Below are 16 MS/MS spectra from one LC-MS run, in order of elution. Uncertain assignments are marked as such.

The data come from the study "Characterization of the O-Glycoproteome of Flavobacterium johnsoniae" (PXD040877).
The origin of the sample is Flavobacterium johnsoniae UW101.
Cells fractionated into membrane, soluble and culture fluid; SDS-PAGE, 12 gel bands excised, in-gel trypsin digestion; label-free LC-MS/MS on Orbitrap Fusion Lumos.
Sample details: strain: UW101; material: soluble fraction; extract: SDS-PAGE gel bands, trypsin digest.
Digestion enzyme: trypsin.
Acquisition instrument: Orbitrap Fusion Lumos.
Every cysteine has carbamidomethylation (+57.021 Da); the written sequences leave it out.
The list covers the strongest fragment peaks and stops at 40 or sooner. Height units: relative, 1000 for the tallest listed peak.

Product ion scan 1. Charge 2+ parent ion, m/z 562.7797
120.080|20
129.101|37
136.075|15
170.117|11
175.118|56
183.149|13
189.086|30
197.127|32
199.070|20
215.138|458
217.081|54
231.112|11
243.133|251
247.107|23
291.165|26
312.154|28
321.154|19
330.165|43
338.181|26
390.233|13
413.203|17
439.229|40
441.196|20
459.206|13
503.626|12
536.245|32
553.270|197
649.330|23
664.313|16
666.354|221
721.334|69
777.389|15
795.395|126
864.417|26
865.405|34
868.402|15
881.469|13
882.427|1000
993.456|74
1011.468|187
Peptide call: IESQ(+0.98)YKNNK - 98%
Order taken from the database: Y5-K9
Assigned peaks:
y5+ 666.354
y6+ 795.395
y7+ 882.427
y8+ 1011.468
b2+ 243.133
b3+ 330.165
b4+ 459.206
y1-H2O+ 129.101
y5-NH3+ 649.330
y7-NH3+ 865.405
y8-H2O+ 993.456
b3-H2O+ 312.154
b4-H2O+ 441.196
a2+ 215.138
int. ES-CO 189.086
int. ES-H2O 199.070
int. ES 217.081
Imm-Y 136.075

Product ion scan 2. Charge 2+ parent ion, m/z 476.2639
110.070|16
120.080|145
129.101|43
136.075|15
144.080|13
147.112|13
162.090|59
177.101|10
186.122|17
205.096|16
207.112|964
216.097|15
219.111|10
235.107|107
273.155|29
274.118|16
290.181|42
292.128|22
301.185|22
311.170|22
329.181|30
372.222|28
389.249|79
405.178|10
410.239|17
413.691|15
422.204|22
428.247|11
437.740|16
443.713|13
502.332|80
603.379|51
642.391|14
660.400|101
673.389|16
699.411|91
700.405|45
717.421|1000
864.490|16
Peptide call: SFGGTLVSR(+28.03) - 90%
Order taken from the database: S8-R9
Assigned peaks:
y2+ 290.181
y3+ 389.249
y4+ 502.332
y5+ 603.379
y6+ 660.400
y7+ 717.421
y8+ 864.490
b2+ 235.107
b3+ 292.128
y1-NH3+ 186.122
y2-NH3+ 273.155
y3-NH3+ 372.222
y6-H2O+ 642.391
y7-H2O+ 699.411
b3-H2O+ 274.118
a2+ 207.112
int. FG-CO 177.101
int. FG 205.096
int. GGT 216.097
int. GGTL 329.181
Imm-F 120.080

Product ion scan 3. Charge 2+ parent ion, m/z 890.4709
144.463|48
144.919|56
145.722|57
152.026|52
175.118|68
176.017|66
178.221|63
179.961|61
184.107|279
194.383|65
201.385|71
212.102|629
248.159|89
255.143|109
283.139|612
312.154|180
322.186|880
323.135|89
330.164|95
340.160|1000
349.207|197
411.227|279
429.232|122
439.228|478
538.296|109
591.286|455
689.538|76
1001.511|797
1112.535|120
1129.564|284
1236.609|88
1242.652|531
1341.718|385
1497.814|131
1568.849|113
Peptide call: (+26.02)-NAAGVVIQPNAKPGDFR - 85%
Order taken from the database: N1-A2, P9-K12, P13-D15
Assigned peaks:
y1+ 175.118
y2+ 322.186
y5+ 591.286
y9+ 1001.511
y10+ 1129.564
y11+ 1242.652
y12+ 1341.718
y14+ 1497.814
y15+ 1568.849
b2+ 212.102
b3+ 283.139
b4+ 340.160
b5+ 439.228
b6+ 538.296
y10-NH3+ 1112.535
b4-NH3+ 323.135
a2+ 184.107
a3+ 255.143

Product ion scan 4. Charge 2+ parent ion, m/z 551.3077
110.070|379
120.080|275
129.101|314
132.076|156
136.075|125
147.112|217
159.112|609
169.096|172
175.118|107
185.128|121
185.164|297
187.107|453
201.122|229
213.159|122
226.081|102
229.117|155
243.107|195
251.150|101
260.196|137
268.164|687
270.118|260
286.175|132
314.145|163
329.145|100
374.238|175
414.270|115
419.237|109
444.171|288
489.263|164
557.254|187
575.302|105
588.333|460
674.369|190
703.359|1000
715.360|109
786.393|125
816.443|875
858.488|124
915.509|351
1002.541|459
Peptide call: VSVIDVN(+0.98)NIK - 90%; else VSVIDVNN(+0.98)IK - 5%
Order taken from the database: none
Assigned peaks for the leading candidate:
y1+ 147.112
y2+ 260.196
y3+ 374.238
y4+ 489.263
y5+ 588.333
y6+ 703.359
y7+ 816.443
y8+ 915.509
y9+ 1002.541
b2+ 187.107
b3+ 286.175
y1-H2O+ 129.101
b2-H2O+ 169.096
b3-H2O+ 268.164
a2+ 159.112
int. VI-CO 185.164
int. ID-CO 201.122
int. VI 213.159
int. ID 229.117
int. VN(+0.98)N 329.145
int. DVN(+0.98)N 444.171

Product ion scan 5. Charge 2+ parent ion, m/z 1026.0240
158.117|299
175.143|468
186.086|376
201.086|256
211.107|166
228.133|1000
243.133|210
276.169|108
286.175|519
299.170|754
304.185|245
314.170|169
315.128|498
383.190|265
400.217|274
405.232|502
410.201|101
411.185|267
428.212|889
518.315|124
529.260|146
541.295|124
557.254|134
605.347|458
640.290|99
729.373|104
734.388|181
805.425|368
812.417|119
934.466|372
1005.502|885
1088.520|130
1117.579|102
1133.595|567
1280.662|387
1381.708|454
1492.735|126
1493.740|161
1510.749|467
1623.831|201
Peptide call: no reliable match

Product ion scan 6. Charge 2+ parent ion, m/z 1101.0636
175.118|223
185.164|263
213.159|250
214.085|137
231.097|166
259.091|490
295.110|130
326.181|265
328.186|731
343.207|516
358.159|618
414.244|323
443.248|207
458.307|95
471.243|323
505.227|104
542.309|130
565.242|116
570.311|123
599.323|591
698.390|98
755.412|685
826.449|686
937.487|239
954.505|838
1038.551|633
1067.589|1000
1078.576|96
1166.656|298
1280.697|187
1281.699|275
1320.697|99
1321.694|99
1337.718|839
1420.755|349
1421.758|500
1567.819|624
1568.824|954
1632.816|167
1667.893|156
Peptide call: LVDE(+14.02)VFM(+15.99)GNVIQAGVGQAPAR - 85%
Order taken from the database: L1-V2, F6-M7, G16-Q17, P19-A20
Assigned peaks:
y1+ 175.118
y3+ 343.207
y4+ 414.244
y6+ 599.323
y7+ 698.390
y8+ 755.412
y9+ 826.449
y10+ 954.505
y11+ 1067.589
y12+ 1166.656
y13+ 1280.697
y14+ 1337.718
y18++ 937.487
b2+ 213.159
b3+ 328.186
b4+ 471.243
b5+ 570.311
y3-NH3+ 326.181
y14-NH3+ 1320.697
y15-CH4SO+ 1420.755
y16-CH4SO+ 1567.819
a2+ 185.164
a4+ 443.248
int. DE(+14.02)-CO 231.097
int. DE(+14.02) 259.091
int. FM(+15.99) 295.110
int. VDE(+14.02) 358.159
int. DE(+14.02)VF 505.227
y13+ M+1 1281.699
y14-NH3+ M+1 1321.694
y15-CH4SO+ M+1 1421.758
y16-CH4SO+ M+1 1568.824

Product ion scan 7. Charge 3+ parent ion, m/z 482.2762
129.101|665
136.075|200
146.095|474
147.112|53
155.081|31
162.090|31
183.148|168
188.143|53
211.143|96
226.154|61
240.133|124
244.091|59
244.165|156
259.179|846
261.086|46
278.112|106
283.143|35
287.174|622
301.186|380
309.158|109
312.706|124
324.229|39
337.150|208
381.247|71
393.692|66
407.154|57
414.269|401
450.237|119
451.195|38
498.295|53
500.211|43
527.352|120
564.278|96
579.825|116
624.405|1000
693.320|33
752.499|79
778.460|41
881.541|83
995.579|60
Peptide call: (+26.02)-IFYNEKPILGPK - 85%
Order taken from the database: I1-F2
Assigned peaks:
y1+ 147.112
y2+ 244.165
y3+ 301.186
y4+ 414.269
y5+ 527.352
y6+ 624.405
y6++ 312.706
y7+ 752.499
y8+ 881.541
y9+ 995.579
y9++ 498.295
y10++ 579.825
b2+ 287.174
b3+ 450.237
b4+ 564.278
b5+ 693.320
y1-H2O+ 129.101
y2-H2O+ 226.154
a2+ 259.179
int. GP 155.081
int. PI-CO 183.148
int. PI 211.143
int. NE 244.091
int. YN 278.112
int. PIL 324.229
int. PILG 381.247
int. YNE 407.154
Imm-Y 136.075

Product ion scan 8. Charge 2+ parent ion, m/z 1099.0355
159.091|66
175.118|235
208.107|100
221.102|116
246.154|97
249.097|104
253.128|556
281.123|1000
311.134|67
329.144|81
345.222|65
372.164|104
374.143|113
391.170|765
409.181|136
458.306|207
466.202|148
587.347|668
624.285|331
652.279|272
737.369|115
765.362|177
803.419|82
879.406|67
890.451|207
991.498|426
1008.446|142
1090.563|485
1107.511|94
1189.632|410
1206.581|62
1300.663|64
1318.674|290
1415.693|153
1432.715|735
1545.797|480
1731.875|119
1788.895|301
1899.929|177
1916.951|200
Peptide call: HE(+14.02)QGWINEVVTSTDELVAR - 90%
Order taken from the database: H1-E2, T13-D14
Assigned peaks:
y1+ 175.118
y2+ 246.154
y3+ 345.222
y4+ 458.306
y5+ 587.347
y7+ 803.419
y8+ 890.451
y9+ 991.498
y10+ 1090.563
y11+ 1189.632
y12+ 1318.674
y13+ 1432.715
y14+ 1545.797
y15+ 1731.875
y16+ 1788.895
y17+ 1916.951
b2+ 281.123
b3+ 409.181
b4+ 466.202
b5+ 652.279
b6+ 765.362
b7+ 879.406
b8+ 1008.446
b9+ 1107.511
b10+ 1206.581
y12-H2O+ 1300.663
y13-NH3+ 1415.693
y17-NH3+ 1899.929
b3-H2O+ 391.170
a2+ 253.128
a5+ 624.285
a6+ 737.369
int. E(+14.02)QG-H2O 311.134
int. E(+14.02)QG 329.144
int. QGW 372.164
Imm-W 159.091

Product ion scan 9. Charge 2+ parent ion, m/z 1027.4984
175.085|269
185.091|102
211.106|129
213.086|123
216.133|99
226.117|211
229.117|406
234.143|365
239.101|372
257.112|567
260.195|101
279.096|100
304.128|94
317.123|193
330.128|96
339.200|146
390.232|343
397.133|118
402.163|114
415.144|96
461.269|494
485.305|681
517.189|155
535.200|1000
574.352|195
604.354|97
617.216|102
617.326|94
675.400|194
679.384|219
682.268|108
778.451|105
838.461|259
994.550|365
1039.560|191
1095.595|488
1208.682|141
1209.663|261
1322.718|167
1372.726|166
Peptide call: (+26.02)-ETYDFYGINFVGHPQLK - 85%
Order taken from the database: E1-T2, Y3-D4, G7-I8, N9-F10, G12-H13, P14-Q15, L16-K17
Assigned peaks:
y2+ 260.195
y4+ 485.305
y6+ 679.384
y7+ 778.451
y9+ 1039.560
y11+ 1209.663
y12+ 1372.726
b2+ 257.112
b4+ 535.200
b5+ 682.268
b2-H2O+ 239.101
b3-H2O+ 402.163
b4-H2O+ 517.189
a2+ 229.117
int. PQ 226.117
int. YD 279.096
int. PQL 339.200

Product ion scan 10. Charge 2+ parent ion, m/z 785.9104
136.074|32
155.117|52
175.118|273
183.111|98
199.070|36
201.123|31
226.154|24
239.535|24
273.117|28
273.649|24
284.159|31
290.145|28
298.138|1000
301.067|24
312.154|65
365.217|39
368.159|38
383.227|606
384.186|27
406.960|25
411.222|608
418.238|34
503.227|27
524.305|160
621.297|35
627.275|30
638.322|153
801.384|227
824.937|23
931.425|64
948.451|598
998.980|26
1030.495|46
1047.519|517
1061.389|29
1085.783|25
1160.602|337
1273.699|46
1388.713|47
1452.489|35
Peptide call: (+26.02)-VGDILVFYGYKDR - 90%
Order taken from the database: V1-G2, G9-Y10
Assigned peaks:
y1+ 175.118
y2+ 290.145
y3+ 418.238
y5+ 638.322
y6+ 801.384
y7+ 948.451
y8+ 1047.519
y9+ 1160.602
y11+ 1388.713
b2+ 183.111
b3+ 298.138
b4+ 411.222
b5+ 524.305
y2-NH3+ 273.117
y5-NH3+ 621.297
y7-NH3+ 931.425
y8-NH3+ 1030.495
a2+ 155.117
a4+ 383.227
int. FYG 368.159
Imm-Y 136.074

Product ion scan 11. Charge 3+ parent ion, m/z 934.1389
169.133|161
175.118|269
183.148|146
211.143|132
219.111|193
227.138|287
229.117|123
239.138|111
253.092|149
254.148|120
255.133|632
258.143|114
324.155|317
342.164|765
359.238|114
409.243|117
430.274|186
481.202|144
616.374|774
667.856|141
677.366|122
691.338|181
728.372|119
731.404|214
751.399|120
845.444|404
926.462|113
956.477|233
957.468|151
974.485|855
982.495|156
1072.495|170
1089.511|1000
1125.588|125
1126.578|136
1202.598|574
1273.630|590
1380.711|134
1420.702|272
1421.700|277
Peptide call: (+26.02)-IDSIFDHKIDGIFALDENDSVAALR - 85%
Order taken from the database: I1-D2, I4-K8, I9-I12, S20-V21, A23-L24
Assigned peaks:
y1+ 175.118
y3+ 359.238
y4+ 430.274
y6+ 616.374
y7+ 731.404
y8+ 845.444
y9+ 974.485
y10+ 1089.511
y11+ 1202.598
y12+ 1273.630
y13+ 1420.702
b2+ 255.133
b3+ 342.164
b8+ 982.495
b12+ 1380.711
y9-H2O+ 956.477
y10-NH3+ 1072.495
b3-H2O+ 324.155
a2+ 227.138
int. FA 219.111
int. ID 229.117
int. DH 253.092
int. SVA 258.143
y13+ M+1 1421.700

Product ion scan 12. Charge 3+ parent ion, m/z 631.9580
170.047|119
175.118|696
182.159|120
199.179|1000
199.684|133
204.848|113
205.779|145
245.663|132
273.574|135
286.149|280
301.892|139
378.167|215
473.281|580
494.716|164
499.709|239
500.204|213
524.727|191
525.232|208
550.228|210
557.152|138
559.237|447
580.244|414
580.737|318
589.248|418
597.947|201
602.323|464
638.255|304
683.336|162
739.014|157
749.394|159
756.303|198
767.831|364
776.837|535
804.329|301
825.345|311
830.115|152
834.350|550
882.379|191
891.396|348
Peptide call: LIDFLDENFFEAVQR plus a calcium ion in place of two protons (+37.947 Da), site not determined - 90%
Assigned peaks:
y1+ 175.118
y4+ 473.281
y5+ 602.323
y6+ 749.394
y9++ 589.248
y12++ 776.837
y13++ 834.350
y2-NH3+ 286.149
y9-H2O++ 580.244
y9-NH3++ 580.737
y10-NH3++ 638.255
y12-H2O++ 767.831
y13-H2O++ 825.345
y14-NH3++ 882.379
a2+ 199.179

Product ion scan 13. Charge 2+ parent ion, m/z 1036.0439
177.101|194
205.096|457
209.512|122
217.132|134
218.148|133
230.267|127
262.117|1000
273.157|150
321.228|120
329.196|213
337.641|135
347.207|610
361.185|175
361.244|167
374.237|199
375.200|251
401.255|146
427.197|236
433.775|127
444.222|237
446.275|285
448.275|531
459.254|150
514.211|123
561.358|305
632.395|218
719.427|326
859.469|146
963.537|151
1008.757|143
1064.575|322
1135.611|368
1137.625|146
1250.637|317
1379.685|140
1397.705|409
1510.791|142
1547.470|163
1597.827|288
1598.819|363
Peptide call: GFGIVSLFDATTE(+14.02)SAISTLK - 90%
Order taken from the database: G1-F2, T12-E13, T18-K20
Assigned peaks:
y3+ 361.244
y4+ 448.275
y5+ 561.358
y6+ 632.395
y7+ 719.427
y9+ 963.537
y10+ 1064.575
y11+ 1135.611
y12+ 1250.637
y13+ 1397.705
y14+ 1510.791
y15+ 1597.827
b2+ 205.096
b3+ 262.117
b4+ 375.200
y13-H2O+ 1379.685
a2+ 177.101
a4+ 347.207
y15+ M+1 1598.819

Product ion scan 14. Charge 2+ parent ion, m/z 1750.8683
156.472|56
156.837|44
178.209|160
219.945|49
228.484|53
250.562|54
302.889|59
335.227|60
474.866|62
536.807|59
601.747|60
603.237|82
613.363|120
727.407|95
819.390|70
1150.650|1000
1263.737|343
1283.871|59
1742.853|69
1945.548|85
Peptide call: EYNVDVVLDQANEADYDALVLPGGVINPDLLR picked at isotope +1 - 35%; else EYNVDVVLDQAN(+0.98)EADYDALVLPGGVINPDLLR - 20%; else EYNVDVVLDQ(+0.98)ANEADYDALVLPGGVINPDLLR - 5%
Assigned peaks for the leading candidate:
y5+ 613.363
y6+ 727.407
y11+ 1150.650
y12+ 1263.737
b7+ 819.390
b5-H2O+ 603.237

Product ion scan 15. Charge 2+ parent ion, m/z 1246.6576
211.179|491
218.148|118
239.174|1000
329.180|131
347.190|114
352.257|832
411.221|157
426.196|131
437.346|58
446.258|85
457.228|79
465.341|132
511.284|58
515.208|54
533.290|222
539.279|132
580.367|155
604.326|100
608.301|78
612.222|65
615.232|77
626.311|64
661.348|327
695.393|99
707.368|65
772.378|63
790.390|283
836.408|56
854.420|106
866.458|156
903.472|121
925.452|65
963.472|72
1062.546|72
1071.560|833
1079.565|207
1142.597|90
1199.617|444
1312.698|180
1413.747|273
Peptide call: (+26.02)-VLLLDDNGNVTLGAPAIEGASVEAK - 90%
Order taken from the database: V1-L2, N7-G8, N9-V10, P15-A16, A24-K25
Assigned peaks:
y2+ 218.148
y3+ 347.190
y4+ 446.258
y5+ 533.290
y6+ 604.326
y7+ 661.348
y8+ 790.390
y9+ 903.472
y11+ 1071.560
y12+ 1142.597
y13+ 1199.617
y14+ 1312.698
y15+ 1413.747
b2+ 239.174
b3+ 352.257
b4+ 465.341
b5+ 580.367
b6+ 695.393
b8+ 866.458
b10+ 1079.565
y3-H2O+ 329.180
y8-H2O+ 772.378
b9-NH3+ 963.472
b10-NH3+ 1062.546
a2+ 211.179
a4+ 437.346
int. PAIE 411.221
int. LLDD 457.228
int. PAIEGA 539.279

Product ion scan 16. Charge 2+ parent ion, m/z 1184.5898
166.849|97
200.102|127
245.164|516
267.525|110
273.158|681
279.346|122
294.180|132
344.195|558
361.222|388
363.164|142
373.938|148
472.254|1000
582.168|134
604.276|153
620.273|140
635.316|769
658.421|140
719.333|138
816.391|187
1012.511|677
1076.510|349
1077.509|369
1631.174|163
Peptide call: (+26.02)-VFAQYLTTTQIPVFEYM(+15.99)FK - 40%
Assigned peaks:
y2+ 294.180
y4+ 604.276
y8+ 1076.510
b2+ 273.158
b3+ 344.195
b4+ 472.254
b5+ 635.316
y6-CH4SO+ 816.391
y8-CH4SO+ 1012.511
a2+ 245.164
int. AQ 200.102
int. AQY 363.164
y8+ M+1 1077.509